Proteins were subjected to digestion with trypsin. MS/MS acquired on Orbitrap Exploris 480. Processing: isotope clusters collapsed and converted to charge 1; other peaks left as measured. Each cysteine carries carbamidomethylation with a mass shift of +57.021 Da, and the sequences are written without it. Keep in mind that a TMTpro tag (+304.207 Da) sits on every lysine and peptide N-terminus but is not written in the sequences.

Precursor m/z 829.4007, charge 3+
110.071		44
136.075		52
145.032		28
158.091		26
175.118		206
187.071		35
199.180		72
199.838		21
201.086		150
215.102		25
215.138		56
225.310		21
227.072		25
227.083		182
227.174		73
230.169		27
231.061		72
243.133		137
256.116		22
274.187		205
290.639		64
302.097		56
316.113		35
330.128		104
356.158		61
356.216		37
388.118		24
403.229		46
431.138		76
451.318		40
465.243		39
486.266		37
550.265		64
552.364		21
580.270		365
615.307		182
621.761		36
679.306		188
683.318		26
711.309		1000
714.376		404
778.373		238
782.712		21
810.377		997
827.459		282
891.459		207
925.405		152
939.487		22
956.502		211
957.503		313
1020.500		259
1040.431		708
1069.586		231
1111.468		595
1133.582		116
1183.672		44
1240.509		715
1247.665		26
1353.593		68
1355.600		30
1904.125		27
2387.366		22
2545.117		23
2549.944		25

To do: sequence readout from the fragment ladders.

The precursor's neutral mass is 2485.180 Da, given m/z 829.4007 and charge 3+.

With water plus a proton (19.018) as the starting point, the y ladder from the C-terminus reads:
y1 175.118: +156.100 = R
y2 274.187: +99.069 = V
y3 403.229: +129.042 = E
y4 550.265: +147.036 = M(+15.99)
y5 679.306: +129.041 = E
y6 778.373: +99.067 = V
y7 891.459: +113.086 = L/I
y8 1020.500: +129.041 = E
y9 1133.582: +113.082 = L/I
The gap from the last y ion to the whole peptide (MH+) is 1352.61, which corresponds to a stretch that the mass alone does not identify

Stepping through the b ions from the N-terminus, beginning from a proton (1.007):
b1 465.243: +464.236 = C(+57.02) with the terminal +304.21
b2 580.270: +115.027 = D
b3 711.309: +131.039 = M
b4 810.377: +99.068 = V
b5 925.405: +115.028 = D
b6 1040.431: +115.026 = D
b7 1111.468: +71.037 = A
b8 1240.509: +129.041 = E
b9 1353.593: +113.084 = L/I

The peptide CDMVDDAELLELVEM[Oxidation]EVR is the match, with a theoretical mass of 2485.171 Da. These steps cannot tell L from I.

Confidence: very strong
Interpreted peaks: y1 +R (175.118), y2 +V (274.187), y3 +E (403.229), y4 +M[Oxidation] (550.265), y5 +E (679.306), y6 +V (778.373), y7 +L (891.459), y8 +E (1020.500), y9 +L (1133.582), b1 +C (465.243), b2 +D (580.270), b3 +M (711.309), b4 +V (810.377), b5 +D (925.405), b6 +D (1040.431), b7 +A (1111.468), b8 +E (1240.509), b9 +L (1353.593), y1-NH3 (158.091), y4-CH4SO (486.266), y5-CH4SO (615.307), y6-CH4SO (714.376), y7-CH4SO (827.459), y8-CH4SO (956.502), y9-CH4SO (1069.586), a3 (683.318), int DA (187.071), int LL-CO (199.180), int AE (201.086), int VD (215.102), int EL-CO (215.138), int LL (227.174), int DD (231.061), int EL (243.133), int DDA (302.097), int DAE (316.113), int VDD (330.128), int ELL (356.216), int DDAE (431.138)